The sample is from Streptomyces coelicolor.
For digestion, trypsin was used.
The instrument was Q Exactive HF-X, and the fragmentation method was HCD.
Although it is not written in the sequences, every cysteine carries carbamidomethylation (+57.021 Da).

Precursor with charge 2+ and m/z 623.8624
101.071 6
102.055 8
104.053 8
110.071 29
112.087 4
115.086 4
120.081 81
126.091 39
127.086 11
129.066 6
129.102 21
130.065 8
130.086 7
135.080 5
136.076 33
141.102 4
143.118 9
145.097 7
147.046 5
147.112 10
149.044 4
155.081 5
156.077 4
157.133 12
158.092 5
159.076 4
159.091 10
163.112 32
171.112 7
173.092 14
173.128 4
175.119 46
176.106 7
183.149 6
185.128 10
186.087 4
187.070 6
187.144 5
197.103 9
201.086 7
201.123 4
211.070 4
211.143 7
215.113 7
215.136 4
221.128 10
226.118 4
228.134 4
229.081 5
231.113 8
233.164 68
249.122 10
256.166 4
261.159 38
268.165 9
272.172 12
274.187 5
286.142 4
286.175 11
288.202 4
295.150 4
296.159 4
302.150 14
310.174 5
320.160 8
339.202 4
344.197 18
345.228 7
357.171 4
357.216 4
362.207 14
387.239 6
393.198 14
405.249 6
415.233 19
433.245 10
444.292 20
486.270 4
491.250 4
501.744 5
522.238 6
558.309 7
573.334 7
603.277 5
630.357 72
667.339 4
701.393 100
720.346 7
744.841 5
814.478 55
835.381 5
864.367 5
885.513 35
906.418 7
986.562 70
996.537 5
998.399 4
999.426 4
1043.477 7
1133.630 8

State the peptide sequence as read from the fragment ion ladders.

Precursor at m/z 623.8624 and 2+, hence neutral mass 1245.710 Da.

y series, C-terminal residue first, counted from water plus a proton (19.018):
y1 175.119: +156.101 = R
y2 274.187: +99.068 = V
y3 345.228: +71.041 = A
y4 444.292: +99.064 = V
y5 573.334: +129.042 = E
y6 630.357: +57.023 = G
y7 701.393: +71.036 = A
y8 814.478: +113.085 = L/I
y9 885.513: +71.035 = A
y10 986.562: +101.049 = T
y11 1133.630: +147.068 = F
MH+ minus the last y ion: 113.09 = L/I

We read the b series from the N-terminus, starting from a proton (1.007):
b2 261.159: +260.152 = possibly F + L/I (order not shown)
b3 362.207: +101.048 = T
b4 433.245: +71.038 = A

IFTALAGEVAVR matches; calculated mass 1245.708 Da. Note that the steps do not separate L from I.

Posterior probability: 99%
Matched peaks: internal AG-CO 101.071; immonium E 102.055; immonium R-NH3 112.087; immonium F 120.081; internal AG 129.066; internal VA-CO 143.118; internal TA-CO 145.097; internal TA-H2O 155.081; internal AL-CO 157.133; y1-NH3 158.092; internal GE-CO 159.076; internal VA 171.112; internal TA 173.092; y1 175.119; internal AL 185.128; internal GE 187.070; internal FT-CO 221.128; internal FT-H2O 231.113; a2 233.164; internal FT 249.122; internal ALA 256.166; b2 261.159; internal TAL-H2O 268.165; y2 274.187; internal GEV 286.142; internal TAL 286.175; internal FTA-H2O 302.150; internal FTA 320.160; b3-H2O 344.197; y3 345.228; internal TALA 357.216; b3 362.207; a4 405.249; b4-H2O 415.233; b4 433.245; y4 444.292; y11-H2O^2 558.309; y5 573.334; y6 630.357; y7 701.393; y8 814.478; y9 885.513; y10 986.562; y11 1133.630